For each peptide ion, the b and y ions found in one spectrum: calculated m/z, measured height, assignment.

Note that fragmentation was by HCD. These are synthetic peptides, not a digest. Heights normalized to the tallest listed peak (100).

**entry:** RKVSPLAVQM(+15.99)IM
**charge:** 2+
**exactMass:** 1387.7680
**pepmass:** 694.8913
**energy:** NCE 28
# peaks
150.058 [5] y1 / 263.142 [11] y2 / 285.203 [2] b2 / 376.742 [3] b7++ / 384.272 [6] b3 /
410.178 [17] y3 / 426.277 [5] b8++ / 471.304 [9] b4 / 490.306 [30] b9++ / 538.236 [11] y4 /
563.824 [100] b10++ / 620.366 [53] b11++ / 637.305 [4] y5 / 681.441 [11] b6 / 708.342 [2] y6 /
752.478 [18] b7 / 851.546 [33] b8 / 918.479 [5] y8 / 979.605 [21] b9 / 1126.640 [12] b10

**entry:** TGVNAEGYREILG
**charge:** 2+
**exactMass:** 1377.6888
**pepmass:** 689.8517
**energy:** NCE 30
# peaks
159.076 [47] b2 / 189.123 [45] y2 / 258.145 [44] b3 / 372.188 [27] b4 / 443.225 [26] b5 /
474.730 [10] b9++ / 539.252 [68] b10++ / 572.267 [6] b6 / 587.351 [15] y5 / 595.794 [16] b11++ /
629.289 [2] b7 / 652.336 [3] b12++ / 750.414 [16] y6 / 807.436 [100] y7 / 936.479 [86] y8 /
948.453 [24] b9 / 1007.516 [63] y9 / 1077.496 [32] b10 / 1121.559 [88] y10 / 1190.580 [28] b11 /
1220.627 [4] y11

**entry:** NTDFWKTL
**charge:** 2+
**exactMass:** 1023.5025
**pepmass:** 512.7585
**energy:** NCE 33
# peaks
132.102 [37] y1 / 216.098 [93] b2 / 233.150 [58] y2 / 331.125 [23] b3 / 361.245 [100] y3 /
478.193 [14] b4 / 547.324 [61] y4 / 664.273 [10] b5 / 694.392 [38] y5 / 809.419 [55] y6 /
893.415 [10] b7 / 910.467 [7] y7

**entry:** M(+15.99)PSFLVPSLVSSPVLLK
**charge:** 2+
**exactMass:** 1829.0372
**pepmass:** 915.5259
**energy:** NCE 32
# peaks
147.113 [2] y1 / 245.095 [17] b2 / 260.197 [3] y2 / 332.127 [4] b3 / 373.281 [4] y3 /
479.196 [8] b4 / 569.402 [20] y5 / 570.355 [2] y11++ / 592.280 [22] b5 / 656.434 [6] y6 /
691.348 [16] b6 / 743.466 [9] y7 / 842.535 [5] y8 / 955.619 [3] y9 / 988.517 [1] b9 /
1042.651 [4] y10 / 1139.703 [100] y11 / 1238.772 [19] y12 / 1351.856 [10] y13 / 1498.924 [5] y14 /
1585.956 [2] y15

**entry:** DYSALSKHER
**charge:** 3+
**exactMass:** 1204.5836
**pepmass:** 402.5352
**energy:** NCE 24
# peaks
175.119 [3] y1 / 221.114 [1] y3++ / 279.098 [7] b2 / 304.162 [2] y2 / 328.677 [5] y5++ /
366.130 [1] b3 / 385.219 [13] y6++ / 420.738 [17] y7++ / 441.220 [8] y3 / 464.254 [100] y8++ /
545.786 [4] y9++ / 569.315 [4] y4 / 656.347 [10] y5 / 769.432 [4] y6

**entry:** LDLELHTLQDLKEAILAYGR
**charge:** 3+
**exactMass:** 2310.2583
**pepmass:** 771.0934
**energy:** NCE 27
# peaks
466.241 [67] y4 / 567.338 [67] y10++ / 579.325 [100] y5 / 692.409 [33] y6 / 745.422 [33] y13++ /
763.446 [67] y7 / 774.917 [33] b13++ / 795.946 [67] y14++ / 864.476 [100] y15++ / 866.978 [67] b15++ /
892.489 [100] y8 / 921.018 [33] y16++ / 985.539 [33] y17++ / 1178.605 [67] b10 / 1291.689 [67] b11

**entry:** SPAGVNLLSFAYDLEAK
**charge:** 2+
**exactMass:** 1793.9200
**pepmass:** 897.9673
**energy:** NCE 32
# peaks
147.113 [14] y1 / 185.092 [48] b2 / 218.150 [43] y2 / 256.129 [40] b3 / 313.151 [86] b4 /
347.193 [20] y3 / 412.219 [55] b5 / 460.277 [35] y4 / 526.262 [25] b6 / 575.304 [29] y5 /
639.346 [33] b7 / 738.367 [31] y6 / 752.430 [13] b8 / 809.404 [41] y7 / 839.462 [5] b9 /
854.451 [13] y16++ / 956.472 [34] y8 / 986.531 [3] b10 / 1043.504 [100] y9 / 1057.568 [6] b11 /
1156.589 [84] y10 / 1220.631 [3] b12 / 1269.672 [32] y11 / 1335.658 [7] b13 / 1383.715 [66] y12 /
1448.742 [2] b14 / 1482.784 [10] y13 / 1539.805 [19] y14 / 1610.842 [11] y15

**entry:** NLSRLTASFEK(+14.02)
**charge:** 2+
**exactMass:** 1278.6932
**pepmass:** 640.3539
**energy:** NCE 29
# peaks
161.128 [68] y1 / 228.134 [11] b2 / 290.171 [16] y2 / 471.267 [5] b4 / 524.271 [6] y4 /
526.790 [5] y9++ / 583.332 [6] y10++ / 595.309 [12] y5 / 685.399 [5] b6 / 696.356 [7] y6 /
756.436 [12] b7 / 809.440 [19] y7 / 843.468 [16] b8 / 990.537 [28] b9 / 1052.573 [6] y9 /
1119.579 [100] b10

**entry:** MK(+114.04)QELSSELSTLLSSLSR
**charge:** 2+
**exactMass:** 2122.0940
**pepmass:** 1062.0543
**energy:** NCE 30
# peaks
262.151 [12] y2 / 374.186 [31] b2 / 375.235 [9] y3 / 462.267 [17] y4 / 502.244 [32] b3 /
549.299 [41] y5 / 631.287 [21] b4 / 662.383 [30] y6 / 744.371 [40] b5 / 775.467 [22] y7 /
831.403 [22] b6 / 876.515 [19] y8 / 963.547 [68] y9 / 996.534 [14] y17++ / 1047.478 [15] b8 /
1076.631 [45] y10 / 1160.562 [10] b9 / 1205.674 [29] y11 / 1292.706 [56] y12 / 1379.738 [100] y13 /
1492.822 [43] y14 / 1621.864 [36] y15 / 1749.923 [44] y16

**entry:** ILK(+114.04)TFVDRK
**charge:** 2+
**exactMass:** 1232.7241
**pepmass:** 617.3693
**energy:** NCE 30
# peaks
147.113 [7] y1 / 227.175 [15] b2 / 303.214 [23] y2 / 418.241 [11] y3 / 469.313 [32] b3 /
504.285 [73] y7++ / 517.309 [13] y4 / 544.317 [2] b8++ / 560.827 [63] y8++ / 570.361 [4] b4 /
664.378 [28] y5 / 717.429 [2] b5 / 765.425 [100] y6 / 816.498 [3] b6 / 931.525 [5] b7 /
1007.563 [61] y7 / 1120.647 [9] y8